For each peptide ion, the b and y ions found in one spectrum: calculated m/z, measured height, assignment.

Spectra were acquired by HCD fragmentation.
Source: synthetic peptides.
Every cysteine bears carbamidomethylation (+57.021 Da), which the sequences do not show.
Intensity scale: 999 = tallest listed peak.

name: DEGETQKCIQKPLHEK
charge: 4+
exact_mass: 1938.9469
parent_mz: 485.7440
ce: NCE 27
m_z: [147.113,245.077,276.155,312.179,376.227,413.214,496.798,503.945,546.959,565.966,576.813,608.981,623.351,640.861,704.890,751.446,755.414]
y: [30,120,20,30,10,20,20,120,30,999,30,60,90,30,20,20,50]
ion: ["y1","b2","y2","y5(2+)","y6(2+)","y3","y8(2+)","y12(3+)","y13(3+)","y14(3+)","y9(2+)","y15(3+)","y5","y10(2+)","y11(2+)","y6","y12(2+)"]

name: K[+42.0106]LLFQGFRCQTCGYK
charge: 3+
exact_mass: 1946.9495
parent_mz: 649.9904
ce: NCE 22
m_z: [147.113,284.197,397.281,536.737,544.349,638.782,672.408,702.811,776.345,832.887,889.429]
y: [10,180,80,20,10,90,10,90,370,999,140]
ion: ["y1","b2","b3","y8(2+)","b4","y10(2+)","b5","y11(2+)","y12(2+)","y13(2+)","y14(2+)"]

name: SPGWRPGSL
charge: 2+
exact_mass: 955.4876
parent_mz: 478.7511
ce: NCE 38
m_z: [132.102,185.092,219.134,242.114,373.208,435.235,529.309,584.294,715.389,738.368,772.410,869.463]
y: [180,100,40,60,150,120,110,20,220,30,999,40]
ion: ["y1","b2","y2","b3","y4","y8(2+)","y5","b5","y6","b7","y7","y8"]

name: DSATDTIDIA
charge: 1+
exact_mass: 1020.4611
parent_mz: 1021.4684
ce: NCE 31
m_z: [203.066,203.139,274.103,318.166,375.151,490.178,591.226,704.310,819.337]
y: [94,35,306,47,776,364,999,235,329]
ion: ["b2","y2","b3","y3","b4","b5","b6","b7","b8"]

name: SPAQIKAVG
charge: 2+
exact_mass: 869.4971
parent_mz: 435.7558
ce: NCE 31
m_z: [175.108,185.092,256.129,313.187,374.240,384.188,392.240,487.324,497.272,615.382,686.420,696.404]
y: [240,899,410,260,569,350,999,350,180,330,609,559]
ion: ["y2","b2","b3","b6(2+)","y4","b4","y8(2+)","y5","b5","y6","y7","b7"]

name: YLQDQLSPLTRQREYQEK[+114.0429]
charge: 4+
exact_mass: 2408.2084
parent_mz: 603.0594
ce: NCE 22
m_z: [261.156,277.155,390.198,405.213,520.240,521.274,550.285,587.980,630.666,631.327,648.299,669.008,674.013,711.694,717.027,732.881,749.389,761.383,781.408,824.924,848.415,881.466,945.495,946.487,1003.008,1010.516]
y: [70,390,20,110,60,80,160,100,50,60,100,360,190,999,60,10,140,70,330,210,30,120,50,30,50,20]
ion: ["y1","b2","y2","b3","b4","y11(3+)","y12(3+)","y13(3+)","y14(3+)","b15(3+)","b5","y15(3+)","b16(3+)","y16(3+)","b17(3+)","y10(2+)","y17(3+)","b6","y11(2+)","y12(2+)","b7","y13(2+)","y14(2+)","b15(2+)","y15(2+)","b16(2+)"]

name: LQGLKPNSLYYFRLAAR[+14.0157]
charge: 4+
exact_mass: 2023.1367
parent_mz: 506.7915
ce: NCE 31
m_z: [189.135,242.150,299.171,425.240,455.767,495.605,537.298,538.303,593.840,595.005,637.356,637.691,694.378,742.904,806.952]
y: [40,60,30,20,20,30,110,140,30,200,60,50,50,999,50]
ion: ["y1","b2","b3","y10(3+)","y7(2+)","y12(3+)","y8(2+)","y13(3+)","y9(2+)","y15(3+)","y10(2+)","y16(3+)","y11(2+)","y12(2+)","y13(2+)"]

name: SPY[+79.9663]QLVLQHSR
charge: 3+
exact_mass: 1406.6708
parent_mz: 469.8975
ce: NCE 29
m_z: [175.119,185.092,200.109,262.151,264.138,320.680,370.214,399.210,426.756,428.122,490.785,527.268,556.180,573.771,612.300,640.353,660.827,669.264,739.421,768.333,852.505,881.417]
y: [120,70,120,200,40,230,70,719,30,30,10,859,519,30,120,999,130,749,160,320,60,40]
ion: ["y1","b2","y3(2+)","y2","y4(2+)","y5(2+)","y6(2+)","y3","y7(2+)","b3","y8(2+)","y4","b4","b9(2+)","y9(2+)","y5","y10(2+)","b5","y6","b6","y7","b7"]

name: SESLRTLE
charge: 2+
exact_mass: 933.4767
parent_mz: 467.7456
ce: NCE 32
m_z: [148.060,217.082,261.145,304.114,518.293,573.299,631.377,674.347,718.409,787.431,847.452]
y: [100,220,10,20,70,30,90,60,999,30,30]
ion: ["y1","b2","y2","b3","y4","b5","y5","b6","y6","b7","y7"]

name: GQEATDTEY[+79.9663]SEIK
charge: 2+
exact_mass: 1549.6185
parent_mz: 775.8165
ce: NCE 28
m_z: [147.113,186.087,260.197,315.130,386.167,389.239,476.271,487.215,583.237,602.242,618.755,683.276,703.289,719.301,848.344,949.391,1064.418,1165.466,1236.503,1365.546]
y: [120,849,100,490,160,10,110,90,50,40,20,50,10,310,250,559,659,999,669,340]
ion: ["y1","b2","y2","b3","b4","y3","y4","b5","y9(2+)","b6","y10(2+)","y11(2+)","b7","y5","y6","y7","y8","y9","y10","y11"]

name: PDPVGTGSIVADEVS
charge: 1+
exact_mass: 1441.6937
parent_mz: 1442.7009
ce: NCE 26
m_z: [409.208,567.277,624.299,711.331,824.415,923.483,994.520,1034.500,1109.547,1230.621,1238.590,1337.658]
y: [170,160,140,140,500,819,410,340,719,999,589,949]
ion: ["b4","b6","b7","b8","b9","b10","b11","y11","b12","y13","b13","b14"]